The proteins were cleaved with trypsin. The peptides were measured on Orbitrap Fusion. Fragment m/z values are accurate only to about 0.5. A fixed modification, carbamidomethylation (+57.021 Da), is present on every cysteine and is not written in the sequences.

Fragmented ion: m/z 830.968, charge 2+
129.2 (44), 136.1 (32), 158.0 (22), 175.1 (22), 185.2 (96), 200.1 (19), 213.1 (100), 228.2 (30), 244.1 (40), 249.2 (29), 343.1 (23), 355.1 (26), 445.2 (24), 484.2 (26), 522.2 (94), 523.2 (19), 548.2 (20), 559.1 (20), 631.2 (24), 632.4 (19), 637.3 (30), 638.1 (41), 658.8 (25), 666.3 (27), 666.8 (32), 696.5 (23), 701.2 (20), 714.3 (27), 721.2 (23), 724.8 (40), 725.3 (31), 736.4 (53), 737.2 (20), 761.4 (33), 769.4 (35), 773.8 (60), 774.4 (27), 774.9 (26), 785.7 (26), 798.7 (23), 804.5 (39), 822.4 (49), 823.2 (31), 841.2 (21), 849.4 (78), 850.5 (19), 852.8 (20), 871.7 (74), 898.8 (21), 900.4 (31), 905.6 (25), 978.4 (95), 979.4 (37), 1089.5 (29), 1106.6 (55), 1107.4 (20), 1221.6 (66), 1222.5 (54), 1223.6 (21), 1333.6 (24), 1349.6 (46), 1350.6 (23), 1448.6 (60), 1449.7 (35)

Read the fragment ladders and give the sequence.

Given a precursor m/z of 830.968 and a charge of 2+, the neutral mass equals 1659.921 Da.

The y series goes from the C-terminus, and its starting value is water plus a proton (19.018):
y1 175.1: +156.1 = R
y(n) 522.2: +347.1 = residues not identified by this step
y(n) 637.3: +115.1 = D
y(n) 736.4: +99.1 = V
y(n) 849.4: +113.0 = L/I
y(n) 978.4: +129.0 = E
y(n) 1106.6: +128.2 = K/Q
y(n) 1221.6: +115.0 = D
y(n) 1349.6: +128.0 = K/Q
y(n) 1448.6: +99.0 = V
Subtracting the last y ion from MH+: 212.3 = maybe D + P, or L/I + V; order not shown

From these steps alone: <gap 212.3>V(K/Q)D(K/Q)ELVD<gap 347.1>R. Leu and Ile weigh the same, so both are written L.

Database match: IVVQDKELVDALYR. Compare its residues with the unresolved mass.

The gap of 212.3 is IV, calculated 212.152.
The gap of 347.1 is ALY, calculated 347.185.
The whole peptide comes to 1659.920 Da, against 1659.921 measured.

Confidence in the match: very strong
Interpreted peaks: [(175.1, "y1"), (522.2, "y4"), (637.3, "y5"), (736.4, "y6"), (849.4, "y7"), (978.4, "y8"), (1106.6, "y9"), (1221.6, "y10"), (1349.6, "y11"), (1448.6, "y12"), (724.8, "y12++"), (774.4, "y13++"), (213.1, "b2"), (158.0, "y1-NH3"), (1089.5, "y9-NH3"), (666.3, "b6-NH3"), (185.2, "a2"), (136.1, "Imm-Y"), (523.2, "y4 isotope"), (737.2, "y6 isotope"), (850.5, "y7 isotope"), (979.4, "y8 isotope"), (1107.4, "y9 isotope"), (1222.5, "y10 isotope"), (1350.6, "y11 isotope"), (1449.7, "y12 isotope")]